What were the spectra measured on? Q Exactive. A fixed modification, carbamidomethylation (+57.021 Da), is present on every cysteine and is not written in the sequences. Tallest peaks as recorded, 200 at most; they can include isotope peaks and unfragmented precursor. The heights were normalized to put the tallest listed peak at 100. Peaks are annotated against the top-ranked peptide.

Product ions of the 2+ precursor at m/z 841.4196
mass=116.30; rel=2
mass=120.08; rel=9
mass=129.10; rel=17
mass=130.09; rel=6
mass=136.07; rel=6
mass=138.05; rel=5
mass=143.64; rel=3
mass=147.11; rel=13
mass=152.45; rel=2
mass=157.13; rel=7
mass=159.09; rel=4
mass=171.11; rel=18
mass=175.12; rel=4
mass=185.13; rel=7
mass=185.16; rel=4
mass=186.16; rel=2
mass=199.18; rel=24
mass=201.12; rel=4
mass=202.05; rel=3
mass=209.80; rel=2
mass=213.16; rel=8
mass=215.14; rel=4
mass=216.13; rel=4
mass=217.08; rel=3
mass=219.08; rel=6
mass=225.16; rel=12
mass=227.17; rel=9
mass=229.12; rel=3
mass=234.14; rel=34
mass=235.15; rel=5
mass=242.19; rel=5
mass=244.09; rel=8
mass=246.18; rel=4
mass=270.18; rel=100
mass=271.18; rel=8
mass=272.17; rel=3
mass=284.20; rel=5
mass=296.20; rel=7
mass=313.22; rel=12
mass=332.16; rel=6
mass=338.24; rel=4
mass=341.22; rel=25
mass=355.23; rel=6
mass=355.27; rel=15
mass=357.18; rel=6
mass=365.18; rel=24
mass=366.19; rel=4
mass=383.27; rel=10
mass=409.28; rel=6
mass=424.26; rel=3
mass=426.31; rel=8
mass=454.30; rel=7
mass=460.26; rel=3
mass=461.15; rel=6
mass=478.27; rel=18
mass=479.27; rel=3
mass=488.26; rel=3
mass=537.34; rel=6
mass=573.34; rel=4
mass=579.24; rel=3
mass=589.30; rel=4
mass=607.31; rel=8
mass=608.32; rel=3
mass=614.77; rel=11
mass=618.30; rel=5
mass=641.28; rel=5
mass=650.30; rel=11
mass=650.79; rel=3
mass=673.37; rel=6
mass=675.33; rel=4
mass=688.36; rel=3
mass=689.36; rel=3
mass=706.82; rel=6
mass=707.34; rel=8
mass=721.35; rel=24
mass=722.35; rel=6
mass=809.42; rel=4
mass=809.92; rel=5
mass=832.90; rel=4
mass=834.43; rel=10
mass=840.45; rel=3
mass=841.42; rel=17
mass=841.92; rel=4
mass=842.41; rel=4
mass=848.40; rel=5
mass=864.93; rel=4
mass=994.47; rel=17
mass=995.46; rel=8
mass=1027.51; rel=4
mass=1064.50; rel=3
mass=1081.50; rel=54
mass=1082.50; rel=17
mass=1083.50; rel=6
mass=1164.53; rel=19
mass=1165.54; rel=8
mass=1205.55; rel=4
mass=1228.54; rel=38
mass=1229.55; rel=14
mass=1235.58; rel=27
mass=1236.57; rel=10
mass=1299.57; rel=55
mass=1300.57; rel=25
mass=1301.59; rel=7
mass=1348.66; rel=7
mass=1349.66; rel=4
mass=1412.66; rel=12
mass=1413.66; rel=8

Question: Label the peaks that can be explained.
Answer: 147.11 y1 | 234.14 y2 | 365.18 y3 | 478.27 y4 | 607.31 y5 | 721.35 y6 | 834.43 y7 | 994.47 y8 | 1081.50 y9 | 1228.54 y10 | 614.77 y10^2+ | 1299.57 y11 | 650.30 y11^2+ | 1412.66 y12 | 706.82 y12^2+ | 171.11 b2 | 270.18 b3 | 383.27 b4 | 454.30 b5 | 848.40 b8 | 129.10 y1-H2O | 130.09 y1-NH3 | 216.13 y2-H2O | 460.26 y4-H2O | 589.30 y5-H2O | 1164.53 y10-CH4SO | 1235.58 y11-CH4SO | 618.30 y11-CH4SO^2+ | 641.28 y11-H2O^2+ | 1348.66 y12-CH4SO | 537.34 b6-CH4SO | 242.19 a3 | 355.27 a4 | 426.31 a5 | 809.42 precursor-CH4SO^2+ | 832.90 precursor-NH3^2+ | 841.42 precursor^2+ | 157.13 internal LA-CO | 185.13 internal LA | 185.16 internal VL-CO | 213.16 internal VL | 219.08 internal AM(ox) | 244.09 internal NE | 284.20 internal VLA | 332.16 internal LAM(ox) | 341.22 internal GVLA | 357.18 internal INE | 235.15 y2 13C | 271.18 b3 13C | 366.19 y3 13C | 479.27 y4 13C | 608.32 y5 13C | 650.79 y11^2+ 13C | 707.34 y12^2+ 13C | 722.35 y6 13C | 809.92 precursor-CH4SO^2+ 13C | 841.92 precursor^2+ 13C | 842.41 precursor^2+ 13C2 | 995.46 y8 13C | 1082.50 y9 13C | 1083.50 y9 13C2 | 1165.54 y10-CH4SO 13C | 1229.55 y10 13C | 1236.57 y11-CH4SO 13C | 1300.57 y11 13C | 1301.59 y11 13C2 | 1349.66 y12-CH4SO 13C | 1413.66 y12 13C

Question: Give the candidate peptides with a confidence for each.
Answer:
#1 LGVLAM(ox)SCINELMSK (99%)

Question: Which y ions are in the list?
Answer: y1, y2, y3, y4, y5, y6, y7, y8, y9, y10, y11 and y12.

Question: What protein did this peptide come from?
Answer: Exportin-6 (XPO6, Q96QU8), residues 308 to 322.